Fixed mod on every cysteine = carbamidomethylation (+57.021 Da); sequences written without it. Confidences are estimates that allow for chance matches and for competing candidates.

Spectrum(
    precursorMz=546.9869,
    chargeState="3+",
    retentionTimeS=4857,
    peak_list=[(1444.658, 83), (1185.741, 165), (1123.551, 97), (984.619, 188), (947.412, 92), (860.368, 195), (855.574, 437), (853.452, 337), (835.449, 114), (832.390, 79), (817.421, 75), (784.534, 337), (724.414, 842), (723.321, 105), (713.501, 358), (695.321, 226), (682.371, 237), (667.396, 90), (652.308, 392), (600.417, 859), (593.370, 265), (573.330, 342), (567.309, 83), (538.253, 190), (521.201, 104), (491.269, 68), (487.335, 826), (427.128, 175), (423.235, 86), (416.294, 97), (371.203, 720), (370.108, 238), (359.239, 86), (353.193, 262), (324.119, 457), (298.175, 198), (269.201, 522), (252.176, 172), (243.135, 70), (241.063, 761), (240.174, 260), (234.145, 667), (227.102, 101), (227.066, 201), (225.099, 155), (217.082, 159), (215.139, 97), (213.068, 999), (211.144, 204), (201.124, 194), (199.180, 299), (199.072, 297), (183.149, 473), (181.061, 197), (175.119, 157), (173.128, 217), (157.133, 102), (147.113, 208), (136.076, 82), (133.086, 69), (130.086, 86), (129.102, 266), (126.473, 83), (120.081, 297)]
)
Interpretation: EDPLSLEAALIAIRK
Confidence in the match: very strong, 99%
Formula: C73H127N19O23
Monoisotopic mass: 1637.9352 Da
Precursor mass error: +2.2 ppm
Intensity explained: 28%
Bonds covered: 8 of 14
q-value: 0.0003
Source protein: UBC core domain-containing protein (SMACR_03355, A0A8S8ZEU0)
Location: 199-213
Protein's organism: Sordaria macrospora
Precursor neutral mass: 1637.939 Da
Order taken from the database: E1-L6, I13-R14
Annotation: 129.102 [y1-H2O] | 130.086 [y1-NH3] | 147.113 [y1] | 217.082 [a2] | 227.066 [b2-H2O] | 298.175 [internal PLS] | 324.119 [b3-H2O] | 416.294 [y3] | 487.335 [y4] | 600.417 [y5] | 713.501 [y6] | 784.534 [y7] | 855.574 [y8] | 984.619 [y9]

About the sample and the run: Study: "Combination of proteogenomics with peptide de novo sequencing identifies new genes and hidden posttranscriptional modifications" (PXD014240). The sample originates from Sordaria macrospora. Sample conditions: strain: R19027 (wild type); genotype: wild type; genome: PRJNA391581; material: mycelium; time: 7 days; medium: BMM liquid medium; method: trypsin digestion, pH 8. Protease used: trypsin.